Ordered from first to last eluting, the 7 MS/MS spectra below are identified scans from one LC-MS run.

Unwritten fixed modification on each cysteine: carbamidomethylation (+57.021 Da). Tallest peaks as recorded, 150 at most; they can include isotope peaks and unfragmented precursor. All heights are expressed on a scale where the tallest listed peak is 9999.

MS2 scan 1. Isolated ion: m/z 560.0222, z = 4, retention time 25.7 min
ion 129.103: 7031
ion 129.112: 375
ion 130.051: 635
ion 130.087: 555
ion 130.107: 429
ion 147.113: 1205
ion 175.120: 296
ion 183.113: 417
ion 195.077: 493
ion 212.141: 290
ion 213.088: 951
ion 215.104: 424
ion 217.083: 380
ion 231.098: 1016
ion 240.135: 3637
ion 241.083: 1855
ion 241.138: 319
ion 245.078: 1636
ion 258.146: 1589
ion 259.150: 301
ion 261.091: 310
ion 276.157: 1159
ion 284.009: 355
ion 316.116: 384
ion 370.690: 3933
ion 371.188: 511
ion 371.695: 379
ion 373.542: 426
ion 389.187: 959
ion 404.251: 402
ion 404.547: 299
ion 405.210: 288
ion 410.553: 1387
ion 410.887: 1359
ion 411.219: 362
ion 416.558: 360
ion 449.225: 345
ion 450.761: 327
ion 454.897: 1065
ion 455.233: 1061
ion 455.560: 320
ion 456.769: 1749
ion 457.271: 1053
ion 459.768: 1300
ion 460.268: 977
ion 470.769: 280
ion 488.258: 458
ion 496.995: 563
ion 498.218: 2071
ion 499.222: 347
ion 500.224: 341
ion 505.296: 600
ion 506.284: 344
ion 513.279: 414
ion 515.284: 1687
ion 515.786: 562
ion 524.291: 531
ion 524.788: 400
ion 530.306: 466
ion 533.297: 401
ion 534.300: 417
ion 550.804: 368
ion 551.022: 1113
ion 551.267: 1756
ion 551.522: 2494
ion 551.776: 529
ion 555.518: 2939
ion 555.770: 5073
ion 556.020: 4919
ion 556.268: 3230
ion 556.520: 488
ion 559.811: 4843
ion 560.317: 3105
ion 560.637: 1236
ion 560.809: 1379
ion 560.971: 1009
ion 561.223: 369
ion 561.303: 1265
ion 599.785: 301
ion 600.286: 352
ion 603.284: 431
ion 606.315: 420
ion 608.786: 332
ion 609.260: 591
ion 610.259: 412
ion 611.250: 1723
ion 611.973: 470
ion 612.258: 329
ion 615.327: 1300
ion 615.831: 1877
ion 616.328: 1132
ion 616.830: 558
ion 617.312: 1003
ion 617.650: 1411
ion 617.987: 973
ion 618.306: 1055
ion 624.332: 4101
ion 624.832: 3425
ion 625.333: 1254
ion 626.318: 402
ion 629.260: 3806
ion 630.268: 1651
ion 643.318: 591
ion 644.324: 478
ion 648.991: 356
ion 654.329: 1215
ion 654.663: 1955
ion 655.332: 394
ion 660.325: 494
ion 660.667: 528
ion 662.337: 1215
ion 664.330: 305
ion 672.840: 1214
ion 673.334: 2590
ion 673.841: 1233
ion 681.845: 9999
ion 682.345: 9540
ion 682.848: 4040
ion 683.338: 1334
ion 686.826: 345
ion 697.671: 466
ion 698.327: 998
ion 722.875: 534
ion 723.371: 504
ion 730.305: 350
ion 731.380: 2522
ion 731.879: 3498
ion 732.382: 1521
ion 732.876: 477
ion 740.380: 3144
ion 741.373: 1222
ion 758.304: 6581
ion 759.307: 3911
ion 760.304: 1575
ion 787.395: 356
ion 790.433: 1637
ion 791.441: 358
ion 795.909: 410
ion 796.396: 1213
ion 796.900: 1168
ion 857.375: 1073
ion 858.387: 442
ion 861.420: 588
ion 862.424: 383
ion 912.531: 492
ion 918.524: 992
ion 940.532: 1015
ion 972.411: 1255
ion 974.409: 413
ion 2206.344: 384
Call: EEEKMEVDEAEKKEEKEK (confidence 99%)
Identified fragments: 129.103 = y1-H2O; 130.087 = y1-NH3; 147.113 = y1; 215.104 = internal-VD; 217.083 = internal-DE-CO; 231.098 = a2; 241.083 = b2-H2O; 245.078 = internal-DE; 258.146 = y2-H2O; 259.150 = y2-H2O M+1; 261.091 = internal-ME; 276.157 = y2; 316.116 = internal-DEA; 373.542 = y9+++; 389.187 = internal-EKM; 404.251 = y3; 416.558 = y10+++; 450.761 = y7-H2O++; 454.897 = y11+++; 455.233 = y11+++ M+1; 459.768 = y7++; 460.268 = y7++ M+1; 488.258 = internal-KMEV; 498.218 = b4-H2O; 499.222 = b4-H2O M+1; 515.284 = y4-H2O; 524.291 = y8++; 524.788 = y8++ M+1; 533.297 = y4; 550.804 = y9-H2O++; 555.518 = precursor-H2O++++; 555.770 = precursor-NH3++++; 556.020 = precursor-NH3++++ M+1; 556.268 = precursor-NH3++++ M+2; 556.520 = precursor-NH3++++ M+3; 615.327 = y10-H2O++; 615.831 = y10-H2O++ M+1; 616.328 = y10-H2O++ M+2; 616.830 = y10-H2O++ M+3; 617.312 = y15+++; 617.650 = y15+++ M+1; 617.987 = y15+++ M+2; 624.332 = y10++; 624.832 = y10++ M+1; 625.333 = y10++ M+2; 629.260 = b5-H2O; 630.268 = b5-H2O M+1; 660.325 = y16+++; 662.337 = y5; 672.840 = y11-H2O++; 673.334 = y11-NH3++; 673.841 = y11-NH3++ M+1; 681.845 = y11++; 682.345 = y11++ M+1; 682.848 = y11++ M+2; 722.875 = y12-NH3++; 723.371 = y12-NH3++ M+1; 731.380 = y12++; 731.879 = y12++ M+1; 732.382 = y12++ M+2; 758.304 = b6-H2O; 759.307 = b6-H2O M+1; 760.304 = b6-H2O M+2; 787.395 = y13-NH3++; 790.433 = y6; 791.441 = y6 M+1; 795.909 = y13++; 857.375 = b7-H2O; 861.420 = y14++; 918.524 = y7; 972.411 = b8-H2O

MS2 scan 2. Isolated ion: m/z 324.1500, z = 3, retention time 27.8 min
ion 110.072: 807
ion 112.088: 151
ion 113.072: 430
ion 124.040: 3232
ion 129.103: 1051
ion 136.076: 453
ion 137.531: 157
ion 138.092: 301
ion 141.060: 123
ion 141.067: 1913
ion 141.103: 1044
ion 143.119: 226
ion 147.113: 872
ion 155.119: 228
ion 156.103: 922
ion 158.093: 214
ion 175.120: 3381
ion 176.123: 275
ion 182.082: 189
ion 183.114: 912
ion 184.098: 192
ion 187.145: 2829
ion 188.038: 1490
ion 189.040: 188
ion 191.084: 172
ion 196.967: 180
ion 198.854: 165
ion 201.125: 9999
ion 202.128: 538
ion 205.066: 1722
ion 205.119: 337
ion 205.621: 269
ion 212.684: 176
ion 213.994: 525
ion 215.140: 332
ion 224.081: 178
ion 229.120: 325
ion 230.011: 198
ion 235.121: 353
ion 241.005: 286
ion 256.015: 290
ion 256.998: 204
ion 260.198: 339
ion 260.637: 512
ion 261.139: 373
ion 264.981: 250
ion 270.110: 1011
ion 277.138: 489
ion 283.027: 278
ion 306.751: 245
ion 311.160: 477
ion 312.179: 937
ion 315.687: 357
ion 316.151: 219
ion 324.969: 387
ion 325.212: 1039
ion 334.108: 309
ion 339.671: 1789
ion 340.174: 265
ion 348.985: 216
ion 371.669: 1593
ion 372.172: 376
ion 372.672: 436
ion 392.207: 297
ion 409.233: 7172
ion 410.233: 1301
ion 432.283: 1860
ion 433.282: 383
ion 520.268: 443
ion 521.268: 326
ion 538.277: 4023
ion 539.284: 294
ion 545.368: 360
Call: DLGM[Oxidation]EPHR (confidence 90%)
Identified fragments: 110.072 = H immonium; 112.088 = R-NH3 immonium; 158.093 = y1-NH3; 175.120 = y1; 176.123 = y1 M+1; 201.125 = a2; 202.128 = a2 M+1; 205.066 = internal-GM[Oxidation]; 205.119 = y3++; 229.120 = b2; 235.121 = internal-PH; 260.637 = y4-H2O++; 261.139 = y4-H2O++ M+1; 312.179 = y2; 334.108 = internal-GM[Oxidation]E; 339.671 = y6-CH4SO++; 340.174 = y6-CH4SO++ M+1; 371.669 = y6++; 372.172 = y6++ M+1; 392.207 = y3-NH3; 409.233 = y3; 410.233 = y3 M+1; 520.268 = y4-H2O; 538.277 = y4; 539.284 = y4 M+1

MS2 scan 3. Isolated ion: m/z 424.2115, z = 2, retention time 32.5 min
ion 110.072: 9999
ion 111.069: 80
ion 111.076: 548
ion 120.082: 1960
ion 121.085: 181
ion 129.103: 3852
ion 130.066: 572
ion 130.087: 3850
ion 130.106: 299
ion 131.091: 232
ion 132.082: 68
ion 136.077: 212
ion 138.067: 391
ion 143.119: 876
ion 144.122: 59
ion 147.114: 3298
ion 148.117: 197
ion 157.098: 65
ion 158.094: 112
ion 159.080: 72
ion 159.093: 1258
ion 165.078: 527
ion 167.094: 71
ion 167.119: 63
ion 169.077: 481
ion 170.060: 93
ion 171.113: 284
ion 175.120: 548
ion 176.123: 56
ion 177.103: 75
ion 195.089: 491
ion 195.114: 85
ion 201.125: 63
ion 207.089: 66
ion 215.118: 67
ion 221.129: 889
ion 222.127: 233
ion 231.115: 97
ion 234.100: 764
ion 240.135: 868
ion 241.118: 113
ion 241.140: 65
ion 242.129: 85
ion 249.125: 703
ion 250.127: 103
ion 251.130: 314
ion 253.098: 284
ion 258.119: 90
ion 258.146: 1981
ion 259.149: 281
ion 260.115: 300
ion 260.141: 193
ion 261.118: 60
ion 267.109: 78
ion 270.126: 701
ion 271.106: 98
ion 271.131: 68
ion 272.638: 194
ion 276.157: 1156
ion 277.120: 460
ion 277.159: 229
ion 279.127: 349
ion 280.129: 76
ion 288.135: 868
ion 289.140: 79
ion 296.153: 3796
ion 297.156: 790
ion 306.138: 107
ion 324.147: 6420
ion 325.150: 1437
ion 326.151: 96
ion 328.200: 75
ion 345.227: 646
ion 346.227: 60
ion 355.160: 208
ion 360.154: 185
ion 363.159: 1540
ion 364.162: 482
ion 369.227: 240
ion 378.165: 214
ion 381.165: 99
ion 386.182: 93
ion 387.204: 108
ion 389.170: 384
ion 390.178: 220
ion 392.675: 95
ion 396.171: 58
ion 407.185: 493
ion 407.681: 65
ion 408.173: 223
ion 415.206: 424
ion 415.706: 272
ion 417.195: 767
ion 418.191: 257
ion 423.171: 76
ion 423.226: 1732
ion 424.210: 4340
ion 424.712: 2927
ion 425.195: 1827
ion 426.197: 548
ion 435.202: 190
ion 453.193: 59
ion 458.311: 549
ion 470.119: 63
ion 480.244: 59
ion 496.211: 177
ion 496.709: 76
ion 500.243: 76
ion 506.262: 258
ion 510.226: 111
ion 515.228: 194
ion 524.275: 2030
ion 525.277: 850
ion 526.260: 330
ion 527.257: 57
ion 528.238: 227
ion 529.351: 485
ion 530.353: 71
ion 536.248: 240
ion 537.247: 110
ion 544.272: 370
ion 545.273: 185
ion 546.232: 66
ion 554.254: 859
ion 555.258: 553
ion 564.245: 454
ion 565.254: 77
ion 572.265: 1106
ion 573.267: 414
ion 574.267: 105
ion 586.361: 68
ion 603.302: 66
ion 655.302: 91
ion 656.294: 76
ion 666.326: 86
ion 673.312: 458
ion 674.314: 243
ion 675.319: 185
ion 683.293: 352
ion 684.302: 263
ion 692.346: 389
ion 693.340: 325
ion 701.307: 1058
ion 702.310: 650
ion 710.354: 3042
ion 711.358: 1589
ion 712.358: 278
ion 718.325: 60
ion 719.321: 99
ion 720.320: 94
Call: HWTFEK (confidence 90%)
Identified fragments: 110.072 = H immonium; 111.076 = H immonium M+1; 120.082 = F immonium; 121.085 = F immonium M+1; 129.103 = y1-H2O; 130.087 = y1-NH3; 130.106 = y1-H2O M+1; 131.091 = y1-NH3 M+1; 147.114 = y1; 148.117 = y1 M+1; 159.093 = W immonium; 221.129 = internal-TF-CO; 231.115 = internal-TF-H2O; 249.125 = internal-TF; 250.127 = internal-TF M+1; 258.146 = y2-H2O; 259.149 = y2-H2O M+1; 260.141 = internal-WT-CO; 270.126 = internal-WT-H2O; 271.131 = internal-WT-H2O M+1; 276.157 = y2; 277.120 = internal-FE; 277.159 = y2 M+1; 288.135 = internal-WT; 289.140 = internal-WT M+1; 296.153 = a2; 297.156 = a2 M+1; 306.138 = b2-H2O; 324.147 = b2; 325.150 = b2 M+1; 326.151 = b2 M+2; 378.165 = internal-TFE; 407.185 = b3-H2O; 415.206 = precursor-H2O++; 415.706 = precursor-H2O++ M+1; 417.195 = internal-WTF-H2O; 424.210 = precursor++; 424.712 = precursor++ M+1; 435.202 = internal-WTF; 506.262 = y4-H2O; 524.275 = y4; 525.277 = y4 M+1; 544.272 = a4; 545.273 = a4 M+1; 554.254 = b4-H2O; 555.258 = b4-H2O M+1; 564.245 = internal-WTFE; 565.254 = internal-WTFE M+1; 572.265 = b4; 573.267 = b4 M+1; 574.267 = b4 M+2; 673.312 = a5; 674.314 = a5 M+1; 675.319 = a5 M+2; 683.293 = b5-H2O; 684.302 = b5-H2O M+1; 692.346 = y5-H2O; 701.307 = b5; 702.310 = b5 M+1; 710.354 = y5; 711.358 = y5 M+1; 712.358 = y5 M+2

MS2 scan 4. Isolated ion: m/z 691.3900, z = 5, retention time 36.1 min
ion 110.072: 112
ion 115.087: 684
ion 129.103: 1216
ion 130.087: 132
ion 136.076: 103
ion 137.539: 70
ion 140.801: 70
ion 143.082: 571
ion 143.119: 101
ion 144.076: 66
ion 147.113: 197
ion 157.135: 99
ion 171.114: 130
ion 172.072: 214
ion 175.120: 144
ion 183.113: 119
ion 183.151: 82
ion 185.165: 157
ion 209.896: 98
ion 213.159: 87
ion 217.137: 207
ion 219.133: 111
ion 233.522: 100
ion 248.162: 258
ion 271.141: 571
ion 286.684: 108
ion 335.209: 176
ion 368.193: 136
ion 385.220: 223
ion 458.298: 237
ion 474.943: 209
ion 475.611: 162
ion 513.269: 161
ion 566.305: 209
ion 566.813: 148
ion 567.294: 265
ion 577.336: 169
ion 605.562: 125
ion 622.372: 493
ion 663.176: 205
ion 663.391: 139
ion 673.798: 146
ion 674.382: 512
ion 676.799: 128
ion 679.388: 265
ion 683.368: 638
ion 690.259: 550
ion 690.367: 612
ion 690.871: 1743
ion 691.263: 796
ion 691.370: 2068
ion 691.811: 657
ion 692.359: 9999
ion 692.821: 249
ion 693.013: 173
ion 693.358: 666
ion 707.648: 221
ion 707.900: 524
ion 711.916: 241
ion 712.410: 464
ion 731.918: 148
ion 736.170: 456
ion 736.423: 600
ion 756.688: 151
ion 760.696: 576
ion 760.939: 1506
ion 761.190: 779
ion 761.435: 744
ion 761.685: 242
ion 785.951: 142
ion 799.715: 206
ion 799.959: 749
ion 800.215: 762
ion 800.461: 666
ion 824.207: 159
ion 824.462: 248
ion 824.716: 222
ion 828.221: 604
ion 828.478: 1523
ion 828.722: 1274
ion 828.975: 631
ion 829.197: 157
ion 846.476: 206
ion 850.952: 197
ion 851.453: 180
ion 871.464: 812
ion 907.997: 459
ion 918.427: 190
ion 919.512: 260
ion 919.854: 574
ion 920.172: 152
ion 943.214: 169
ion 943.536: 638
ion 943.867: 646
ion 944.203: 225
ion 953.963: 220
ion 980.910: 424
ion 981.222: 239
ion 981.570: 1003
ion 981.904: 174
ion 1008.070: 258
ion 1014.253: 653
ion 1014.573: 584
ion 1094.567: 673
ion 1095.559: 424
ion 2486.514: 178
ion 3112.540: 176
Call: AAN[Deamidated]GVVLATEKKQKSILYDERSVHKVEPITK (confidence 90%)
Identified fragments: 110.072 = H immonium; 115.087 = a2; 129.103 = y1-H2O; 130.087 = y1-NH3; 136.076 = Y immonium; 143.082 = b2; 147.113 = y1; 248.162 = y2; 458.298 = y4; 474.943 = y12+++; 513.269 = b6; 679.388 = b8-H2O; 711.916 = y12++; 850.952 = y14++; 851.453 = y14++ M+1; 919.512 = y23+++; 919.854 = y23+++ M+1

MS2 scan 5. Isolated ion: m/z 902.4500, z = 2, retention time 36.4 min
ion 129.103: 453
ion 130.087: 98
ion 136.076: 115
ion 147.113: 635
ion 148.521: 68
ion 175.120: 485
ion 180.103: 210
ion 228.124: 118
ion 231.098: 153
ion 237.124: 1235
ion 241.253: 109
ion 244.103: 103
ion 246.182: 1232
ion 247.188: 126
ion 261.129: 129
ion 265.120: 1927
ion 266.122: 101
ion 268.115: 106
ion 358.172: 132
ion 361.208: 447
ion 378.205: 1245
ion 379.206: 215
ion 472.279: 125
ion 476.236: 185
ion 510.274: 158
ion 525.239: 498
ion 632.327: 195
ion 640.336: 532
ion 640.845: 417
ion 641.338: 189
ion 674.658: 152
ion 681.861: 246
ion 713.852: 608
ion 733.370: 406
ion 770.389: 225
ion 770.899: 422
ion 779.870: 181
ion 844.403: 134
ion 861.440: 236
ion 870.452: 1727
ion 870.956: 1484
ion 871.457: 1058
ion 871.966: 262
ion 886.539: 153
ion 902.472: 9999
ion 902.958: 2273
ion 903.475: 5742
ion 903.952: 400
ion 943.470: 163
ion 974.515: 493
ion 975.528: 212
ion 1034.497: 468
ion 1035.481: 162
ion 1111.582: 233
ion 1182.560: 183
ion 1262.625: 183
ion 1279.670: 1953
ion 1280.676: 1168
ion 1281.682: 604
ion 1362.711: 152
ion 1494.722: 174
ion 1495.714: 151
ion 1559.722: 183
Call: TYIM[Oxidation]PAHLQTGVDDVK (confidence 90%)
Identified fragments: 129.103 = y1-H2O; 130.087 = y1-NH3; 136.076 = Y immonium; 147.113 = y1; 237.124 = a2; 246.182 = y2; 247.188 = y2 M+1; 261.129 = internal-IM[Oxidation]; 265.120 = b2; 266.122 = b2 M+1; 361.208 = y3; 378.205 = b3; 379.206 = b3 M+1; 476.236 = y4; 525.239 = b4; 632.327 = y6; 640.336 = y12++; 713.852 = y13++; 733.370 = y7; 770.389 = y14++; 779.870 = b14++; 844.403 = y8-NH3; 861.440 = y8; 870.452 = precursor-CH4SO++; 870.956 = precursor-CH4SO++ M+1; 871.457 = precursor-CH4SO++ M+2; 943.470 = b8; 974.515 = y9; 1111.582 = y10; 1262.625 = y12-NH3; 1279.670 = y12; 1280.676 = y12 M+1; 1281.682 = y12 M+2; 1362.711 = y13-CH4SO; 1494.722 = b14-CH4SO; 1495.714 = b14-CH4SO M+1

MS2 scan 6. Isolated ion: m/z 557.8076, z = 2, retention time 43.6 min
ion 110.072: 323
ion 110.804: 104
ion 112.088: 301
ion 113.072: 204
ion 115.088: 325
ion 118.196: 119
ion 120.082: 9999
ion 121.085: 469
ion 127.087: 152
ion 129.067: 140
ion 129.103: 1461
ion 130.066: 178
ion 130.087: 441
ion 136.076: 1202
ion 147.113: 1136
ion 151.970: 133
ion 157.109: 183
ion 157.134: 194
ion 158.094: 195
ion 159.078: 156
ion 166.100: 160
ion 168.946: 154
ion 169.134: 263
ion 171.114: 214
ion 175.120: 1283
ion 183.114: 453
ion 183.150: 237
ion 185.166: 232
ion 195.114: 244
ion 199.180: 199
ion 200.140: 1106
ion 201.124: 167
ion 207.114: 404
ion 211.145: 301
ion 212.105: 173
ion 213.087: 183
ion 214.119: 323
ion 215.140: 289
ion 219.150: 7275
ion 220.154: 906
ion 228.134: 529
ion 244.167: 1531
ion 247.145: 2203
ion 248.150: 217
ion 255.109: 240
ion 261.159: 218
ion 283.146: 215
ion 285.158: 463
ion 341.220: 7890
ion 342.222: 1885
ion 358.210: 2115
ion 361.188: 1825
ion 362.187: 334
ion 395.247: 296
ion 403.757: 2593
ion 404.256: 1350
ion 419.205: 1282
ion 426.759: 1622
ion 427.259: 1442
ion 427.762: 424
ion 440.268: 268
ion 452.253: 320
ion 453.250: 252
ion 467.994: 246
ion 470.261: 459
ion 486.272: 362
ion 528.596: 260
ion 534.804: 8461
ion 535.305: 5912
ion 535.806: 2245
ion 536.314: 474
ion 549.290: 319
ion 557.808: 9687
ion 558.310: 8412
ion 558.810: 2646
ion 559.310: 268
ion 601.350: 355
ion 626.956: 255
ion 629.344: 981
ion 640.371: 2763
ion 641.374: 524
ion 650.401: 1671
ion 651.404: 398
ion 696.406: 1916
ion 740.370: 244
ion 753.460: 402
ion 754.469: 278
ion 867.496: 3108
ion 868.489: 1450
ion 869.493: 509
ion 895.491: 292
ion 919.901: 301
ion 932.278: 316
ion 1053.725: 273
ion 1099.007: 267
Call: FVNLGIEPPK picked at isotope +1 (confidence 90%)
Identified fragments: 120.082 = F immonium; 121.085 = F immonium M+1; 129.103 = y1-H2O; 130.087 = y1-NH3; 147.113 = y1; 171.114 = internal-LG; 195.114 = internal-PP; 200.140 = internal-NL-CO; 214.119 = internal-VN; 219.150 = a2; 220.154 = a2 M+1; 228.134 = internal-NL; 244.167 = y2; 247.145 = b2; 248.150 = b2 M+1; 285.158 = internal-NLG; 341.220 = y3; 342.222 = y3 M+1; 361.188 = b3; 452.253 = y4-H2O; 470.261 = y4; 640.371 = y6; 641.374 = y6 M+1; 753.460 = y7; 754.469 = y7 M+1; 867.496 = y8

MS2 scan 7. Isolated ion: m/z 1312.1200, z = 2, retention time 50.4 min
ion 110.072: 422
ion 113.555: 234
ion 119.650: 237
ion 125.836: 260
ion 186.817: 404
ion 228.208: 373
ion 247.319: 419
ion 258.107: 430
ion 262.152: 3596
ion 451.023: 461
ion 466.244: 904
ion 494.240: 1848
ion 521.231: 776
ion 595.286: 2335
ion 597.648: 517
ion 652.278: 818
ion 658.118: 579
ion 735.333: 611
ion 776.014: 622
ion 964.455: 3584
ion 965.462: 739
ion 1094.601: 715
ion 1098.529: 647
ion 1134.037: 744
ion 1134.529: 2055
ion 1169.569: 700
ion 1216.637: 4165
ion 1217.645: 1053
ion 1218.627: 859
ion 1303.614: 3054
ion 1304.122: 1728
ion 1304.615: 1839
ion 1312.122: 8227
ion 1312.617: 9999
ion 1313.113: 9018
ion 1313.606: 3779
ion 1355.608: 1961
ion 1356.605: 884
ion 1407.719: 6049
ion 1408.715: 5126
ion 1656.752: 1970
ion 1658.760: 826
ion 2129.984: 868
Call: AGEVHTGTTIMAVEFDGGVVMGSDSR (confidence 90%)
Identified fragments: 110.072 = H immonium; 258.107 = b3; 262.152 = y2; 466.244 = a5; 494.240 = b5; 521.231 = y5; 595.286 = b6; 652.278 = y6; 735.333 = b8-H2O; 964.455 = y10; 965.462 = y10 M+1; 1098.529 = b11; 1134.037 = y22++; 1169.569 = b12; 1303.614 = precursor-NH3++; 1304.122 = precursor-NH3++ M+1; 1304.615 = precursor-NH3++ M+2; 1312.122 = precursor++; 1312.617 = precursor++ M+1; 1313.113 = precursor++ M+2; 1313.606 = precursor++ M+3; 1355.608 = y13; 1356.605 = y13 M+1; 1656.752 = y16; 2129.984 = y21

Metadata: Sample organism: Homo sapiens. Protease for the digest: trypsin. The experiment used HCD for fragmentation.